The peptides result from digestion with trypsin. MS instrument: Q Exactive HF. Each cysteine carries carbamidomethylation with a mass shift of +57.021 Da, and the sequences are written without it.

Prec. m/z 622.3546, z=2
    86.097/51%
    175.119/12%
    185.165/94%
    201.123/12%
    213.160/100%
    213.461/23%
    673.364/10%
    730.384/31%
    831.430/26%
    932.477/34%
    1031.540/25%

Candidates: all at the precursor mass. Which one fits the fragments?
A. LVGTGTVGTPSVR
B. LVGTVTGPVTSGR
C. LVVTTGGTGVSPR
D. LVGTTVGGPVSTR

Best fit: C
In terms of matched b and y ions, the counts are 3 for A, 4 for B, 7 for C and 4 for D.

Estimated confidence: 0.99
Annotation: 86.097: imm(L/I), 175.119: y1, 185.165: a2, 201.123: internal VT, 213.160: b2, 673.364: y7, 730.384: y8, 831.430: y9, 932.477: y10, 1031.540: y11